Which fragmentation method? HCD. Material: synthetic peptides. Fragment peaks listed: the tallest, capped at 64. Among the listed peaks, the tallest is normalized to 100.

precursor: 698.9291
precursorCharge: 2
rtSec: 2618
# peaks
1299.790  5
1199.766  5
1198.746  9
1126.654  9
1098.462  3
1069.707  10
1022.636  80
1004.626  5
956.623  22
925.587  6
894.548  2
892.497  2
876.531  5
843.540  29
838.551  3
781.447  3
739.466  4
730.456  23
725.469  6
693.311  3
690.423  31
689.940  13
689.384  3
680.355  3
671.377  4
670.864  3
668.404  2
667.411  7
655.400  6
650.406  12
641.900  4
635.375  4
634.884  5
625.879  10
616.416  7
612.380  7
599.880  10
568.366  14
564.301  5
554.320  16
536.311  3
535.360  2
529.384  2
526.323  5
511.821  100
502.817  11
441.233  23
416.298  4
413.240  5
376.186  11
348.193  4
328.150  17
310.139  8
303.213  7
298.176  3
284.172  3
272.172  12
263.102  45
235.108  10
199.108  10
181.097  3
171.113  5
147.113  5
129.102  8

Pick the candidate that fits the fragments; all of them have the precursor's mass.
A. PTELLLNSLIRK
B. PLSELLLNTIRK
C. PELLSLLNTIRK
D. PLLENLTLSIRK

PTELLLNSLIRK, labeled A. Number of matched b and y ions: 21 for A, 7 for B, 6 for C and 8 for D.

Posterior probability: 99%
Identified fragments: 690.423 = precursor-NH3(2+) | 843.540 = y7 | 441.233 = b4 | 730.456 = y6 | 956.623 = y8 | 328.150 = b3 | 554.320 = b5 | 650.406 = y11(2+) | 625.879 = b11(2+) | 1069.707 = y9 | 599.880 = y10(2+) | 199.108 = b2 | 1198.746 = y10 | 129.102 = y1-H2O | 310.139 = b3-H2O | 303.213 = y2 | 667.411 = b6 | 616.416 = y5 | 526.323 = a5 | 413.240 = a4 | 147.113 = y1 | 171.113 = a2 | 1299.790 = y11 | 641.900 = y11-NH3(2+) | 416.298 = y3 | 536.311 = b5-H2O | 181.097 = b2-H2O | 781.447 = b7 | 529.384 = y4 | 535.360 = y9(2+)